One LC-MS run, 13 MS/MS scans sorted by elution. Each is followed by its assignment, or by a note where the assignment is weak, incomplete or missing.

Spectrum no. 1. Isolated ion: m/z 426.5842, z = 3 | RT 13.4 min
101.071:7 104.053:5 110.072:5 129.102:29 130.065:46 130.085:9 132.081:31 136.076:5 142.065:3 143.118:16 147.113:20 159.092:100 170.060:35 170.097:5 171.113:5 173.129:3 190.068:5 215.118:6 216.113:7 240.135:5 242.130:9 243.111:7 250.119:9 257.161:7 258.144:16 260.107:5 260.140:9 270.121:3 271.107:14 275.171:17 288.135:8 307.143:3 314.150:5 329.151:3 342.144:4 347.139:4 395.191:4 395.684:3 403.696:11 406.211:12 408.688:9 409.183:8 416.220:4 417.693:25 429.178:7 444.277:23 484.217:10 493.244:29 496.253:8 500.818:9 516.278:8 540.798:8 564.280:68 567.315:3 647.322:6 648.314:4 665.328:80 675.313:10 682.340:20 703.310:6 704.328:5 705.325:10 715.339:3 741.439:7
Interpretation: NYLPRPVYKK
Match confidence: 90%
Other possibilities: none close
Observed mass: 1276.731 Da
Fragment assignments: y1 at 147.113, y7^2 at 444.277, y8^2 at 500.818, y1-H2O at 129.102, y1-NH3 at 130.085, b2-H2O at 260.107, a2 at 250.119, immonium Y at 136.076
Probably mixed in: WTASMQK, 2+, precursor 426.21. Ions: y2 at 275.171, b2 at 288.135, y3 at 406.211, y4 at 493.244, y5 at 564.280, y6 at 665.328

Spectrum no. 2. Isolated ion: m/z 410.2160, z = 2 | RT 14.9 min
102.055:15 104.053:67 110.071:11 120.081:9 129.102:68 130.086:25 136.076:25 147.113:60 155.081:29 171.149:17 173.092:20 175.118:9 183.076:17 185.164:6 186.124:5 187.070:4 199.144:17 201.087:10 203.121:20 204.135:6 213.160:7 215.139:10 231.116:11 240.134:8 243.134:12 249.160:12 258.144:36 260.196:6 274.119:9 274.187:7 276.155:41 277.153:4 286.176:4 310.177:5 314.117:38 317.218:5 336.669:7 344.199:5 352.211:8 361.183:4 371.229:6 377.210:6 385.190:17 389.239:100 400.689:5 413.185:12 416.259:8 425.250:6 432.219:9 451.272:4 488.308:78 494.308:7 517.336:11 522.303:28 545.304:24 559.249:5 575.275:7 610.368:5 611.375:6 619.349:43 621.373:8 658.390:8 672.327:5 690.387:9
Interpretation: EAMVLEK
Match confidence: 90%
Other possibilities: none close
Observed mass: 818.417 Da
Fragment assignments: y1 at 147.113, y2 at 276.155, y3 at 389.239, y4 at 488.308, y5 at 619.349, y5^2 at 310.177, y6 at 690.387, b2 at 201.087, y1-H2O at 129.102, y1-NH3 at 130.086, y2-H2O at 258.144, y3-H2O at 371.229, b2-H2O at 183.076, b3-H2O at 314.117, b4-H2O at 413.185, a1 at 102.055, a2 at 173.092, VL-CO internal at 185.164, MV-CO internal at 203.121, VL internal at 213.160, LE-CO internal at 215.139, MV internal at 231.116, LE internal at 243.134, MVL internal at 344.199, immonium M at 104.053

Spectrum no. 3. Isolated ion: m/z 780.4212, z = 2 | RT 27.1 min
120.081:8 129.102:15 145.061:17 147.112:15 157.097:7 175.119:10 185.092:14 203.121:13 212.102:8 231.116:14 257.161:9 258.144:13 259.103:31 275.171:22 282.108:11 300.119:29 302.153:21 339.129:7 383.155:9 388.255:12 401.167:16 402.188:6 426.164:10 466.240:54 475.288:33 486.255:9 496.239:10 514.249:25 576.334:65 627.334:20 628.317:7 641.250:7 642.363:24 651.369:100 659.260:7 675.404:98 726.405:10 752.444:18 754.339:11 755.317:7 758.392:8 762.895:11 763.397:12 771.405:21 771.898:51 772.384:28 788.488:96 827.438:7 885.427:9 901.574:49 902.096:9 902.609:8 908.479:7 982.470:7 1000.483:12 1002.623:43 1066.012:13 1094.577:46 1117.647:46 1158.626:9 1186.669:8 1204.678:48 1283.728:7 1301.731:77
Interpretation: SGNPSDTLIVTSIQK
Match confidence: 99%
Other possibilities: none close
Observed mass: 1558.828 Da
Fragment assignments: y1 at 147.112, y2 at 275.171, y3 at 388.255, y4 at 475.288, y5 at 576.334, y6 at 675.404, y7 at 788.488, y8 at 901.574, y9 at 1002.623, y10 at 1117.647, y11 at 1204.678, y12 at 1301.731, y12^2 at 651.369, b2 at 145.061, b3 at 259.103, b7 at 659.260, b9 at 885.427, y1-H2O at 129.102, y2-H2O at 257.161, y2-NH3 at 258.144, y11-H2O at 1186.669, y12-H2O at 1283.728, y12-H2O^2 at 642.363, b4-NH3 at 339.129, b5-NH3 at 426.164, b7-H2O at 641.250, b8-H2O at 754.339, b8-NH3 at 755.317, prec-H2O^2 at 771.405, prec-NH3^2 at 771.898, PS-CO internal at 157.097, PS internal at 185.092, NP internal at 212.102, PSD-H2O internal at 282.108, PSD internal at 300.119, PSDT internal at 401.167, PSDTL internal at 514.249, PSDTLI internal at 627.334

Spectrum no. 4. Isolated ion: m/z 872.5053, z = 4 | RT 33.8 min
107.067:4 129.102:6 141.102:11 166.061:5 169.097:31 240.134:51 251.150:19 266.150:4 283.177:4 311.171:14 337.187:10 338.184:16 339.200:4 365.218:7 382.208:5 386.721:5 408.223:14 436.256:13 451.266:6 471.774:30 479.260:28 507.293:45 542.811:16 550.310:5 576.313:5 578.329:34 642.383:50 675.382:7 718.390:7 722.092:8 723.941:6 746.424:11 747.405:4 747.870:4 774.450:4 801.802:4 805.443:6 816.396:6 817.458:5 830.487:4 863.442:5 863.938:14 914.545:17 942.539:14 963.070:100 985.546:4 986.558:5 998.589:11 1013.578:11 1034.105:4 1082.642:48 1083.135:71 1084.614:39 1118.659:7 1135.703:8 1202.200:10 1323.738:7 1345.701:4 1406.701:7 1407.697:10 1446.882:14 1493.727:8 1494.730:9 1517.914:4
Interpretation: APAAPAVPPVAAAPAAPAAPPAAAAPTIPLRPAGLGGGIK
Match confidence: 75%
Other possibilities: PAAAPAVPPVAAAPAAPAAPPAAAAPTIPLRPAGLGGGIK [15%]
Observed mass: 3485.992 Da
Fragment assignments (best match): y12 at 1135.703, y15 at 1446.882, y15^2 at 723.941, y16 at 1517.914, y20^2 at 914.545, y21^2 at 963.070, y21^3 at 642.383, y22^2 at 998.589, y23^2 at 1034.105, y24^2 at 1082.642, y24^3 at 722.092, y27^2 at 1202.200, y27^3 at 801.802, b2 at 169.097, b3 at 240.134, b4 at 311.171, b5 at 408.223, b6 at 479.260, b7 at 578.329, b8 at 675.382, b11 at 942.539, b12 at 1013.578, b13 at 1084.614, b16 at 1323.738, y1-H2O at 129.102, y12-NH3 at 1118.659, a2 at 141.102, a4 at 283.177, a6 at 451.266, APP internal at 266.150, PAAP internal at 337.187, APAV internal at 339.200, PAVP internal at 365.218, PAAAA internal at 382.208, PPVAA internal at 436.256, PAAPAV internal at 507.293, y24^2 isotope at 1083.135
Probably mixed in: IHSPNENFPVDLFSK, 2+, precursor 872.44. Ions: b2 at 251.150, b3 at 338.184, y7 at 805.443, y12 at 1406.701, y13 at 1493.727

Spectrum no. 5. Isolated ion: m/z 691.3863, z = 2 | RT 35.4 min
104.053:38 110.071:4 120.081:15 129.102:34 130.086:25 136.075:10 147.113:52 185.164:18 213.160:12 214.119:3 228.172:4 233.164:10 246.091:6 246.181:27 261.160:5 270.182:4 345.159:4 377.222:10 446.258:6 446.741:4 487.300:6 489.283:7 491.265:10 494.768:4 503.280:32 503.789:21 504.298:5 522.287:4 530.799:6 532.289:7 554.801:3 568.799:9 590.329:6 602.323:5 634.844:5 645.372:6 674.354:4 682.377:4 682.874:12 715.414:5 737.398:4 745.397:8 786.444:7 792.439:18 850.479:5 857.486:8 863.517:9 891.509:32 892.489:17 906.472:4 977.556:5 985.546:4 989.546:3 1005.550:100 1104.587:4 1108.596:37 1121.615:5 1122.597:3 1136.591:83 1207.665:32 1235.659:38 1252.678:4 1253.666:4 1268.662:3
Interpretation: IFDRLFVNMVK
Match confidence: 99%
Other possibilities: none close
Observed mass: 1380.758 Da
Fragment assignments: y1 at 147.113, y2 at 246.181, y3 at 377.222, y4 at 491.265, y5 at 590.329, y6 at 737.398, y7 at 850.479, y9 at 1121.615, y10^2 at 634.844, b2 at 261.160, b4 at 532.289, b5 at 645.372, b6 at 792.439, b7 at 891.509, b7^2 at 446.258, b8 at 1005.550, b8^2 at 503.280, b9 at 1136.591, b9^2 at 568.799, b10 at 1235.659, y1-H2O at 129.102, y1-NH3 at 130.086, y2-H2O at 228.172, y9-NH3 at 1104.587, b8-NH3^2 at 494.768, a2 at 233.164, a7 at 863.517, a8 at 977.556, a9 at 1108.596, a10 at 1207.665, prec-H2O^2 at 682.377, prec-NH3^2 at 682.874, VN internal at 214.119, NM internal at 246.091, VNM internal at 345.159, immonium M at 104.053, immonium F at 120.081

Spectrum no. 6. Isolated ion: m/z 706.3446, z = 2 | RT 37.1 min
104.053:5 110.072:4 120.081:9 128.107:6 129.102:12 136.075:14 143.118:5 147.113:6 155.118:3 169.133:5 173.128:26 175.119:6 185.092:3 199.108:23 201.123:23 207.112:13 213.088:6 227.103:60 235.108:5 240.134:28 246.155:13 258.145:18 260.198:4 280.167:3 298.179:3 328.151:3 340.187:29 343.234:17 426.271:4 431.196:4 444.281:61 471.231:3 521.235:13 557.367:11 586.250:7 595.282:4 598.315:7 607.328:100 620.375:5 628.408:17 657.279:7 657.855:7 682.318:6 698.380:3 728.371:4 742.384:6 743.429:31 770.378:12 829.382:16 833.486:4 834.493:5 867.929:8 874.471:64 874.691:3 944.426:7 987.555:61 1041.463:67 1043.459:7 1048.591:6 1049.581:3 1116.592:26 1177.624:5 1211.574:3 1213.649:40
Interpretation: LSGLPDFSSFDAR
Match confidence: 99%
Other possibilities: none close
Observed mass: 1410.675 Da
Fragment assignments: y1 at 175.119, y2 at 246.155, y5 at 595.282, y6 at 682.318, y7 at 829.382, y9 at 1041.463, y9^2 at 521.235, y11 at 1211.574, b2 at 201.123, b3 at 258.145, b3-H2O at 240.134, a2 at 173.128, immonium F at 120.081

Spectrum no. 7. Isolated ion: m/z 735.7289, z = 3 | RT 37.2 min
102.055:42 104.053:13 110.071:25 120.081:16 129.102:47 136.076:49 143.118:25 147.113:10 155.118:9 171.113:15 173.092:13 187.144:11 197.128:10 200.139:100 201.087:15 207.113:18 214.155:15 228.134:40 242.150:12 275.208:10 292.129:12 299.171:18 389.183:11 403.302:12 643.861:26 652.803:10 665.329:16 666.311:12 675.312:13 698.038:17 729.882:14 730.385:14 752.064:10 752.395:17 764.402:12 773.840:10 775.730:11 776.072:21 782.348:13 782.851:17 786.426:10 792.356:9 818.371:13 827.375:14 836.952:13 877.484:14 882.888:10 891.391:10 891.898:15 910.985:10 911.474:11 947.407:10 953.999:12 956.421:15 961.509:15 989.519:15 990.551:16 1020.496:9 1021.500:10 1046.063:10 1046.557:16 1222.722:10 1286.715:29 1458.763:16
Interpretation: NIASFTIGDPAQLLVNM(ox)KEK
Match confidence: 90%
Other possibilities: none close
Observed mass: 2204.165 Da
Fragment assignments: y1 at 147.113, y5 at 665.329, y6 at 764.402, y7 at 877.484, y11 at 1286.715, y11^2 at 643.861, y13 at 1458.763, y13^2 at 729.882, y14^2 at 786.426, y15^2 at 836.952, y17^2 at 953.999, y18^2 at 989.519, y19^2 at 1046.063, b2 at 228.134, b3 at 299.171, y1-H2O at 129.102, y11-CH4SO at 1222.722, a2 at 200.139, immonium E at 102.055, immonium M at 104.053, immonium F at 120.081, y13^2 isotope at 730.385, y19^2 isotope at 1046.557

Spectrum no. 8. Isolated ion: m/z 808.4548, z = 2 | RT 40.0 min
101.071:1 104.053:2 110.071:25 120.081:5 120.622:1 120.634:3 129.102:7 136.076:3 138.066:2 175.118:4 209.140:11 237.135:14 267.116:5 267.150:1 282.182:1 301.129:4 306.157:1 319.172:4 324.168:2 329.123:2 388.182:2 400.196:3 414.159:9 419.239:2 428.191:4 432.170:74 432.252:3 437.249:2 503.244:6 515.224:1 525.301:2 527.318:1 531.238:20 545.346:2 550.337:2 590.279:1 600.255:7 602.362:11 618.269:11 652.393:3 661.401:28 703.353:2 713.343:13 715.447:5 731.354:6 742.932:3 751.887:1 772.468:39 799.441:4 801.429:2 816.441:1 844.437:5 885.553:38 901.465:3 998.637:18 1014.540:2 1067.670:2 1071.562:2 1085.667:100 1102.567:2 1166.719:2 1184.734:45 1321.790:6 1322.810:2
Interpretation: MYHVSILGLGLIGSR
Match confidence: 99%
Other possibilities: none close
Observed mass: 1614.895 Da
Fragment assignments: y1 at 175.118, y3 at 319.172, y4 at 432.252, y6 at 602.362, y7 at 715.447, y8 at 772.468, y9 at 885.553, y10 at 998.637, y11 at 1085.667, y12 at 1184.734, y13 at 1321.790, y13^2 at 661.401, y14^2 at 742.932, b3 at 432.170, b4 at 531.238, b5 at 618.269, b6 at 731.354, b7 at 844.437, b8 at 901.465, b9 at 1014.540, b10 at 1071.562, y12-H2O at 1166.719, y13-H2O^2 at 652.393, b3-H2O at 414.159, b5-H2O at 600.255, b6-H2O at 713.343, a2 at 267.116, a4 at 503.244, a5 at 590.279, a7 at 816.441, prec-H2O^2 at 799.441, HV-CO internal at 209.140, HV internal at 237.135, YH internal at 301.129, HVS-H2O internal at 306.157, HVS internal at 324.168, YHV internal at 400.196, HVSI internal at 437.249, immonium M at 104.053, immonium H at 110.071, immonium Y at 136.076

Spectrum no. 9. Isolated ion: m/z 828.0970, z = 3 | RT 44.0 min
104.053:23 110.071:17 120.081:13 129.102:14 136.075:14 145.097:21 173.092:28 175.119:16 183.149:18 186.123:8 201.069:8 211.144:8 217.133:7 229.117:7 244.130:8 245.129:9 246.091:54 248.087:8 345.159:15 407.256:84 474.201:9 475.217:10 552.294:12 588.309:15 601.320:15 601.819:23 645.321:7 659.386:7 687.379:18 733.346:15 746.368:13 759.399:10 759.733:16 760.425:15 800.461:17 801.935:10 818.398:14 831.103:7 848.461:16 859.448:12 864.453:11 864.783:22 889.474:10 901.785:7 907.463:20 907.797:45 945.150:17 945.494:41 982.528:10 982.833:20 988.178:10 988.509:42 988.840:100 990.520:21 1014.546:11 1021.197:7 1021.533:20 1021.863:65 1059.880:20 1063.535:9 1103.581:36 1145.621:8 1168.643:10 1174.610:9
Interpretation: NLLQHELPSLYGCDVLVLNDAR
Match confidence: 90%
Other possibilities: none close
Observed mass: 2481.269 Da
Fragment assignments: y1 at 175.119, y4 at 475.217, y5 at 588.309, y6 at 687.379, y7 at 800.461, y9 at 1014.546, b7 at 848.461, b10 at 1145.621, immonium H at 110.071, immonium Y at 136.075

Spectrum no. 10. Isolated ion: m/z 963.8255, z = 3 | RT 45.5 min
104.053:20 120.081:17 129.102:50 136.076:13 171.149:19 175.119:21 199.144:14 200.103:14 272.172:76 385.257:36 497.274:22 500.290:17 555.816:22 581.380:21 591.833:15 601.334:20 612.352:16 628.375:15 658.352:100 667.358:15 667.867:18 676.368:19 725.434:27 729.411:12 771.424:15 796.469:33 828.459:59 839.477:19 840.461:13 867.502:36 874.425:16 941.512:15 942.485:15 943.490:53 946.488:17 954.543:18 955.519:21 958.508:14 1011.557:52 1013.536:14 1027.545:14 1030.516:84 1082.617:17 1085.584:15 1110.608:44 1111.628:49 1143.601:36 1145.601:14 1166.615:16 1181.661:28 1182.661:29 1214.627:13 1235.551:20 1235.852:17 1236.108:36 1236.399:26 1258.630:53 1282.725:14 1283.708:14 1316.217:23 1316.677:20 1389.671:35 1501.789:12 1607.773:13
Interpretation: VREGGILAASGVATSMMDLSDGLGTDLPR
Match confidence: 99%
Other possibilities: none close
Observed mass: 2888.455 Da
Fragment assignments: y1 at 175.119, y2 at 272.172, y3 at 385.257, y4 at 500.290, y5 at 601.334, y6 at 658.352, y7 at 771.424, y8 at 828.459, y9 at 943.490, y10 at 1030.516, y11 at 1143.601, y12 at 1258.630, y13 at 1389.671, b6 at 612.352, b7 at 725.434, b8 at 796.469, b9 at 867.502, b10 at 954.543, b11 at 1011.557, b12^2 at 555.816, b13 at 1181.661, b14 at 1282.725, b2-NH3^2 at 120.081, b11-H2O^2 at 497.274, b15-H2O^2 at 676.368, immonium M at 104.053, b13 isotope at 1182.661

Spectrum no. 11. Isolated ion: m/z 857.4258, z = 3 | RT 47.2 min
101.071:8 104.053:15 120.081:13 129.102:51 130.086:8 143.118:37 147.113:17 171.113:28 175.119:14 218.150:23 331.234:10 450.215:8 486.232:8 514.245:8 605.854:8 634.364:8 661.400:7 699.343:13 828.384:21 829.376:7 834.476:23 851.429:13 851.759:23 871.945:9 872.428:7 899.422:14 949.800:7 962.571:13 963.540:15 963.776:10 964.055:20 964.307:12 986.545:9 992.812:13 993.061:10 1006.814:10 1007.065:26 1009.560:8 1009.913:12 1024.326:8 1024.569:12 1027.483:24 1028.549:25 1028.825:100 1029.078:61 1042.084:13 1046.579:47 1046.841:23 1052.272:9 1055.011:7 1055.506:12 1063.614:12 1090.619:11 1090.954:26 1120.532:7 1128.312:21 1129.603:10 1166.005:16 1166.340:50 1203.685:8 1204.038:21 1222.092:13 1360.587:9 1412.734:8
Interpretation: KGQGDNVEAQMSDFTKSLTAMLAK
Match confidence: 99%
Other possibilities: none close
Observed mass: 2569.256 Da
Fragment assignments: y1 at 147.113, y2 at 218.150, y3 at 331.234, y6 at 634.364, y8 at 834.476, y9 at 962.571, y10 at 1063.614, y13 at 1412.734, y16^2 at 871.945, b5 at 486.232, b7 at 699.343, b8 at 828.384, b9 at 899.422, b9^2 at 450.215, b10 at 1027.483, b10^2 at 514.245, b13 at 1360.587, y1-H2O at 129.102, y1-NH3 at 130.086, prec-H2O^3 at 851.429, immonium Q at 101.071, immonium M at 104.053, immonium F at 120.081, prec-H2O^3 isotope at 851.759

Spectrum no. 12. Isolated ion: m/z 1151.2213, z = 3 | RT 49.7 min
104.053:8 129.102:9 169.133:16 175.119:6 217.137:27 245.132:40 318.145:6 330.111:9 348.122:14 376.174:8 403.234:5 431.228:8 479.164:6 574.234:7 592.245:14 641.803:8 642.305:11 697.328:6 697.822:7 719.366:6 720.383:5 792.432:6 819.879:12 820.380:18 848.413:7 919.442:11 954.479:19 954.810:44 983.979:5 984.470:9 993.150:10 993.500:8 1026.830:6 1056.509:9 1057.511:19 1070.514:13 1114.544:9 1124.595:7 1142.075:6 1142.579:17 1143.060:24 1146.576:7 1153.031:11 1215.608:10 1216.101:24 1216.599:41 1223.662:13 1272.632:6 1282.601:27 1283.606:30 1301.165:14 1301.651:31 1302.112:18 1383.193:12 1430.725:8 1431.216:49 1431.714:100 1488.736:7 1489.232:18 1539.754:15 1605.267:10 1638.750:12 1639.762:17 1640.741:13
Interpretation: LMMTDPYGIFGIFKAQPMQPEHAEWLAACR
Match confidence: 90%
Other possibilities: none close
Observed mass: 3450.642 Da
Fragment assignments: y1 at 175.119, y6 at 719.366, y7 at 848.413, y8 at 919.442, y9 at 1056.509, y11 at 1282.601, y11^2 at 641.803, y14 at 1638.750, y14^2 at 819.879, y20^2 at 1142.075, y21^2 at 1215.608, y25^2 at 1430.725, b2 at 245.132, b3 at 376.174, b5 at 592.245, y12-NH3^2 at 697.328, b5-H2O at 574.234, a2 at 217.137, PYG internal at 318.145, MTD-H2O internal at 330.111, MTD internal at 348.122, PYGI internal at 431.228, MMTD internal at 479.164, immonium M at 104.053, y11^2 isotope at 642.305, y14^2 isotope at 820.380, y21^2 isotope at 1216.101, y21^2 2nd isotope at 1216.599, y11 isotope at 1283.606, y14 isotope at 1639.762

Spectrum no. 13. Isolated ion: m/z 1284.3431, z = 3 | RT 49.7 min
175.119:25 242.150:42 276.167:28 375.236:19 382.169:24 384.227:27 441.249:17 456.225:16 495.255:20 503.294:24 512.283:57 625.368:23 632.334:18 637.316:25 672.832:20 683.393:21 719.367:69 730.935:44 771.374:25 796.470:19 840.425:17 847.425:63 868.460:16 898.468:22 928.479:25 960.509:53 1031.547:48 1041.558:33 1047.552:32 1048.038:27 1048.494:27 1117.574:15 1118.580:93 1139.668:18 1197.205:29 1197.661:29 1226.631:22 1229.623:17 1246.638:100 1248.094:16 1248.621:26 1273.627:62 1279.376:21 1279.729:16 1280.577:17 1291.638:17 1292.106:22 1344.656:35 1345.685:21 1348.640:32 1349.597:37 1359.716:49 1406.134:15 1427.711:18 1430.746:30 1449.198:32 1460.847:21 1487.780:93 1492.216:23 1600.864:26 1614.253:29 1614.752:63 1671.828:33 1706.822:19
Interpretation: MNPLKGACIIGQSGGPTAVINASALGAIQTALQCEPVTR
Match confidence: 90%
Other possibilities: none close
Observed mass: 3850.007 Da
Fragment assignments: y1 at 175.119, y2 at 276.167, y3 at 375.236, y10 at 1117.574, b4 at 456.225, b9 at 928.479, b10 at 1041.558, b12 at 1226.631, b15 at 1427.711, b19^2 at 898.468, b22^2 at 1047.552, b10-H2O^2 at 512.283, b18-NH3^2 at 840.425

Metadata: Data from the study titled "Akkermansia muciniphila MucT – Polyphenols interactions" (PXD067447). The origin of the sample is Akkermansia muciniphila ATCC BAA-835. The peptides result from digestion with trypsin. Fragmentation: HCD; instrument: Orbitrap Exploris 480.